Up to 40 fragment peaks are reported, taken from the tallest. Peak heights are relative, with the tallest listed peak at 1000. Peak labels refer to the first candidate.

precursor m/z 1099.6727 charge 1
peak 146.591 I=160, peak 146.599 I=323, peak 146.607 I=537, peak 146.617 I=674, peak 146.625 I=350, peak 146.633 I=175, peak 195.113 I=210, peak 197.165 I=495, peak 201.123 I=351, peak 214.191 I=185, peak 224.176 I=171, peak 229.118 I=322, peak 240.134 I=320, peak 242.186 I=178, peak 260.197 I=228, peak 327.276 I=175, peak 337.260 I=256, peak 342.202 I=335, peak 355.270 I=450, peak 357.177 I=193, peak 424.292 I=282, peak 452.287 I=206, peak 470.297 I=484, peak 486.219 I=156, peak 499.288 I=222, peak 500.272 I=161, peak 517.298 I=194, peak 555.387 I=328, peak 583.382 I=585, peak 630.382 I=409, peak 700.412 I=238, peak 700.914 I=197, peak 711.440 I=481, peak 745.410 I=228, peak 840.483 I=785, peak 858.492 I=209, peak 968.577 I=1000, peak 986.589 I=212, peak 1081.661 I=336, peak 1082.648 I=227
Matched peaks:
y2+: 260.197
y4+: 517.298
y5+: 630.382
y6+: 745.410
y7+: 858.492
b2+: 242.186
b3+: 355.270
b4+: 470.297
b5+: 583.382
b6+: 711.440
b7+: 840.483
b8+: 968.577
y4-H2O+: 499.288
y4-NH3+: 500.272
b4-H2O+: 452.287
a2+: 214.191
a3+: 327.276
a5+: 555.387
p-H2O+: 1081.661
p-NH3+: 1082.648
internal-ID-CO: 201.123
internal-ID: 229.118
internal-LID: 342.202
internal-DIQ: 357.177
internal-DIQE: 486.219
Possible sequences:
1) KLIDIQEKI [firm]
Calculated mass: 1098.6649 Da | Precursor mass error: +0.5 ppm | Explained intensity: 65% | Backbone bonds with an ion: 7 of 8 | Taxon: Homo sapiens | Precursor neutral mass: 1098.665 Da

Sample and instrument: The sample was sourced from Homo sapiens. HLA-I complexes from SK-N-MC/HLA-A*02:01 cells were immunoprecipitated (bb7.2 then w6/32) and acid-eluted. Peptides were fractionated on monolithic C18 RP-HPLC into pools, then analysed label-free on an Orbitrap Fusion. Conditions of this sample: run type: fraction series; strain: SK-N-MC expressing HLA-A*02:01; material: cells; health: Ewing sarcoma; treatment: interferon gamma; dose: 100 IU/mL; time: 24 h; extract: HLA class I peptides (bb7.2 immunoprecipitation); fraction: 10. Digestion protocol: none (no protease). Fragmentation was carried out by HCD, with Orbitrap Fusion as the instrument.